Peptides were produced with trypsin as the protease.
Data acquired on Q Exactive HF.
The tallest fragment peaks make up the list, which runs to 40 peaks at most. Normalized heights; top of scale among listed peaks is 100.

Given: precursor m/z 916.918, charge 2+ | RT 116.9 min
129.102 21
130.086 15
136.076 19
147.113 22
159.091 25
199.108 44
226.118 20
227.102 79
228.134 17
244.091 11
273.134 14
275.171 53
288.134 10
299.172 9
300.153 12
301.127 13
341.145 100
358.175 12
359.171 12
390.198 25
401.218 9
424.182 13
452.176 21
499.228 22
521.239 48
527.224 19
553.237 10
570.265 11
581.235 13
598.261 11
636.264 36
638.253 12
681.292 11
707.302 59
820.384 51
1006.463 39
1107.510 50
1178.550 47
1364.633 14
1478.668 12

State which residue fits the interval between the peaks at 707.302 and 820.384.
The distance between the peaks is 113.082, which fits the residue mass of leucine or isoleucine (L/I), 113.084.

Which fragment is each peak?
147.11 is y(1) | 275.17 is y(3) | 390.20 is y(4) | 521.24 is y(5) | 636.26 is y(6) | 707.30 is y(7) | 820.38 is y(8) | 1006.46 is y(9) | 1107.51 is y(10) | 1178.55 is y(11) | 1364.63 is y(12) | 1478.67 is y(13) | 226.12 is b(3) | 129.10 is y(1)-H2O | 130.09 is y(1)-NH3 | 452.18 is b(5)-NH3 | 638.25 is b(6)-NH3 | 199.11 is int PE-CO | 227.10 is int PE | 244.09 is int EN | 273.13 is int NW-CO | 288.13 is int TW | 300.15 is int LAD | 301.13 is int NW | 341.15 is int PEN | 359.17 is int WAT | 401.22 is int TWL | 527.22 is int PENW | 598.26 is int PENWA | 159.09 is imm. W

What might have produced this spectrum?
GAPENWATWLADMDGAK
ID confidence: 99%

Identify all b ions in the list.
b3.

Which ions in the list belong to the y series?
y1, y3, y4, y5, y6, y7, y8, y9, y10, y11, y12 and y13.

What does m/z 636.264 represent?
m/z 636.264 represents y(6), namely the last 6 residues (DMDGAK), charge 1+.